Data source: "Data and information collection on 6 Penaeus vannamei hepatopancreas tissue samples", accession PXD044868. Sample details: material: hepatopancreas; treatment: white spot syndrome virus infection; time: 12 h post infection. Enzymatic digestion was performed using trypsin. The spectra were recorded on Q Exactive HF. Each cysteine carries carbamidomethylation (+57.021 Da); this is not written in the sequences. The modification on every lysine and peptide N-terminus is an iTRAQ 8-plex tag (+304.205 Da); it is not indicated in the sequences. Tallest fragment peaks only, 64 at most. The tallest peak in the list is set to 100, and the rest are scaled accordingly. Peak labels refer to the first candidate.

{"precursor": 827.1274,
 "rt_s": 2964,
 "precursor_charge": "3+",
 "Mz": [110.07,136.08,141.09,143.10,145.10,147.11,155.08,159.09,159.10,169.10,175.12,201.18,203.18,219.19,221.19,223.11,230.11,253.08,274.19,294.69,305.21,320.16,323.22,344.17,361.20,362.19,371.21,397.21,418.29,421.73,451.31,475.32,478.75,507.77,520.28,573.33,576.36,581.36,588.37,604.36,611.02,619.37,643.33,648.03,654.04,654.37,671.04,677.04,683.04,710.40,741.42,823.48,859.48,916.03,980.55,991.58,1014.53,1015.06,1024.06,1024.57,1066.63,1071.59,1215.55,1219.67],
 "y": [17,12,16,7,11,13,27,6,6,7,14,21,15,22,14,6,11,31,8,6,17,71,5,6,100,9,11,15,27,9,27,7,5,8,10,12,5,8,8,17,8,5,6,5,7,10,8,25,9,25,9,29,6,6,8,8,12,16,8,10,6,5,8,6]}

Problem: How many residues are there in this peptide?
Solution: The peptide has 18 residues.

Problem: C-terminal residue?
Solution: Phenylalanine, i.e. F.

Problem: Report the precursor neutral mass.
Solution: From (m/z − 1.00728) × 3 we get 2478.360 Da.

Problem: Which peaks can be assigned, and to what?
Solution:
immonium H: 110.07
y2: 223.11
y3: 320.16
b4²⁺: 371.21
b5²⁺: 421.73
b2: 475.32
b7²⁺: 478.75
y5: 520.28
a3: 576.36
b3: 604.36
b10²⁺: 643.33
b4: 741.42
b11²⁺: 859.48
b12²⁺: 916.03
b13²⁺: 980.55
b14-H2O²⁺: 1015.06
b14²⁺: 1024.06
b14²⁺ 13C: 1024.57
b15-H2O²⁺: 1071.59

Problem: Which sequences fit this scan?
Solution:
1) GLEHTGGTLDKLESIPGF [0.99]

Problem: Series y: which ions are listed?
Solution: y2, y3 and y5.